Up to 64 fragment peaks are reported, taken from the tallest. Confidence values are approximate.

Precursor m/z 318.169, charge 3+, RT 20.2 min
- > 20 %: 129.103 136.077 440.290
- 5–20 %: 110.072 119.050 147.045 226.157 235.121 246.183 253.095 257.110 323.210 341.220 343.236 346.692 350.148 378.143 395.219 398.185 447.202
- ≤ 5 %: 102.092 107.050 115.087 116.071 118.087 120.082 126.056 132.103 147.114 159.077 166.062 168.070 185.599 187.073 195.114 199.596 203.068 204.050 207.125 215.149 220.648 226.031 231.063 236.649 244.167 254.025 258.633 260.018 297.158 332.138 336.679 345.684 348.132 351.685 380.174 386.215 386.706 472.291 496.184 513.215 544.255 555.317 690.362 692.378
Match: YPHDPPKV (prob. 99%)
Modifications: none
Theoretical neutral mass: 951.4814 Da
Explained intensity: 67%
Bonds covered: 7 of 7
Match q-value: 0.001
Taxon: Homo sapiens
Neutral mass: 951.485 Da
Order taken from the database: none
Fragment matches: immonium H (110.07); y1 (118.09); immonium Y (136.08); PP internal (195.11); b3(2+) (199.60); PH-CO internal (207.13); y4(2+) (220.65); PK internal (226.16); PH internal (235.12); y2 (246.18); HD internal (253.10); b4(2+) (257.11); PPK internal (323.21); y3 (343.24); y6(2+) (346.69); PHD internal (350.15); b3-H2O (380.17); y7-H2O(2+) (386.22); y7-NH3(2+) (386.71); y7(2+) (395.22); b3 (398.19); y4 (440.29); PHDP internal (447.20); b4 (513.22); PHDPP internal (544.26); y5 (555.32); y6 (692.38)

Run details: The sample under study is from Homo sapiens. Sample conditions: strain: Karpas-1106P; material: cells (cell line); health: primary mediastinal large B-cell lymphoma; extract: HLA class-I bound peptides (W6/32 immunopurification). No protease step here; the peptides were measured undigested. Acquisition: HCD on Q Exactive.